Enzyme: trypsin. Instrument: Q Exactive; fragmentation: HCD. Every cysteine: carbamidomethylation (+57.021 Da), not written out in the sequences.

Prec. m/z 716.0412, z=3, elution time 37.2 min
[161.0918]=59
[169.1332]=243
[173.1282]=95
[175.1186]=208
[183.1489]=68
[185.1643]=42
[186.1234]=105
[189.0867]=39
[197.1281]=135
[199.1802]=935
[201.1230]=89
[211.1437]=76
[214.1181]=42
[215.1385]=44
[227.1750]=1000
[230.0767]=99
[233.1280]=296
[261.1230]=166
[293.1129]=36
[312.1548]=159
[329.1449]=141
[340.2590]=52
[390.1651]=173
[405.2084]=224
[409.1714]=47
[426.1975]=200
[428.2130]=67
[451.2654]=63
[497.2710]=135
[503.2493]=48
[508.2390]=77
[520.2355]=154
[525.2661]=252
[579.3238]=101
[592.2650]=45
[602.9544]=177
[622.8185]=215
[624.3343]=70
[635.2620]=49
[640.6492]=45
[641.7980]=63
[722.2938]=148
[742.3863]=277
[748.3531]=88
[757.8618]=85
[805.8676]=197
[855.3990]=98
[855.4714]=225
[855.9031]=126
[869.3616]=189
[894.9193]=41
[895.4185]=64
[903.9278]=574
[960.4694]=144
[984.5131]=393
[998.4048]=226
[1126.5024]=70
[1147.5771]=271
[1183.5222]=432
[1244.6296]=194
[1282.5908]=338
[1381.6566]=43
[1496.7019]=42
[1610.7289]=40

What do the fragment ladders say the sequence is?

The neutral mass calculated from the precursor m/z 716.0412 and charge 3+ is 2145.102 Da.

y ions read from the C-terminal end; the starting point is water plus a proton (19.018):
y1 175.1186: +156.1008 = R
y3 405.2084: +230.0898 = a gap consistent with E + T, or M + V
y4 520.2355: +115.0271 = D
y5 635.2620: +115.0265 = a mass that would fit D
y6 722.2938: +87.0318 = S
y7 869.3616: +147.0678 = F
y8 998.4048: +129.0432 = E
y9 1126.5024: +128.0976 = K
y10 1183.5222: +57.0198 = G
y11 1282.5908: +99.0686 = V
y12 1381.6566: +99.0658 = V
y14 1610.7289: +229.0723 = a gap consistent with D + N
Remaining mass between the last y ion and MH+: 535.38 = residues left unassigned

Series: b; read from: N-terminus; start: a proton (1.007):
b2 227.1750: +226.1677 = a mass that would fit L/I + L/I
b3 340.2590: +113.0840 = L/I

b 340.2590 plus y 1610.7289 differs from the neutral mass plus two protons by 196.13 = a gap consistent with P + V

Together the steps give <226.1677>L<196.13><229.0723>VVGKEFS<115.0265>D<230.0898>R, with each open stretch written as its mass. L is written for L/I.

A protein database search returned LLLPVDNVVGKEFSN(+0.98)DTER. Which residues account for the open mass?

226.1677: LL, 226.168 by calculation
196.13: PV, 196.121 by calculation
229.0723: DN, 229.070 by calculation
115.0265: N(+0.98), 115.027 by calculation
230.0898: TE, 230.090 by calculation
Whole peptide: calculated 2145.095 Da, measured 2145.102.

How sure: 0.99
Labelled peaks:
169.1332  internal PV-28
175.1186  y1
183.1489  internal LP-28
186.1234  internal GK
197.1281  internal PV
199.1802  a2
211.1437  internal LP
214.1181  internal NV
227.1750  b2
230.0767  internal DN
312.1548  internal PVD
329.1449  internal VDN
340.2590  b3
405.2084  y3
426.1975  internal PVDN
428.2130  internal VDNV
520.2355  y4
525.2661  internal PVDNV
592.2650  y10^2+
602.9544  y16^3+
624.3343  internal PVDNVV
635.2620  y5
640.6492  y17^3+
641.7980  y11^2+
722.2938  y6
748.3531  y13^2+
805.8676  y14^2+
855.3990  y15^2+
855.9031  y15^2+ isotope
869.3616  y7
894.9193  y16-18^2+
895.4185  y16-17^2+
903.9278  y16^2+
960.4694  y17^2+
998.4048  y8
1126.5024  y9
1183.5222  y10
1282.5908  y11
1381.6566  y12
1610.7289  y14